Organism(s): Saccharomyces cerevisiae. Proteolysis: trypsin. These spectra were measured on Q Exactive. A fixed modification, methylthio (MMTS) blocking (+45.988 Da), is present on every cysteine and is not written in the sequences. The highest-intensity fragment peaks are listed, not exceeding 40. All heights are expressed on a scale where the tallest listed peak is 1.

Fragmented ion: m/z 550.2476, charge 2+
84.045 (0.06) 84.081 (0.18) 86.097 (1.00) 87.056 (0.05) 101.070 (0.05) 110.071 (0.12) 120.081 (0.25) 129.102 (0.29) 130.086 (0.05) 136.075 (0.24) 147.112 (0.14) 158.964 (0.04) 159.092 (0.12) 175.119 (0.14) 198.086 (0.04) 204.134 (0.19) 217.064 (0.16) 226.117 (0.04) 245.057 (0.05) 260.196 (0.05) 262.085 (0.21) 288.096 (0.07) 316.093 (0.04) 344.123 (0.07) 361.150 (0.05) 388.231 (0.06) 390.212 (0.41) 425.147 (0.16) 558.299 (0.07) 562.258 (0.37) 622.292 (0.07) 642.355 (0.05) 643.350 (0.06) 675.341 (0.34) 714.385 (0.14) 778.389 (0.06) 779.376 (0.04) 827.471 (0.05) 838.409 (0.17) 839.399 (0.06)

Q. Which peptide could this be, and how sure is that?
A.
1) M[Oxidation]NYLGDWGK	99%

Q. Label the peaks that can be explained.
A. 84.081 = Imm-K-NH3; 86.097 = Imm-L/I; 87.056 = Imm-N; 129.102 = y1-H2O; 130.086 = y1-NH3; 136.075 = Imm-Y; 147.112 = y1; 159.092 = Imm-W; 198.086 = b2-CH4SO; 204.134 = y2; 245.057 = b2-NH3; 262.085 = b2; 361.150 = b3-CH4SO; 390.212 = y3; 425.147 = b3; 562.258 = y5; 675.341 = y6; 838.409 = y7

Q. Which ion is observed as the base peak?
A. That's Imm-L/I at m/z 86.097, in other words the immonium ion of leucine or isoleucine.

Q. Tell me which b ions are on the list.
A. b2 and b3.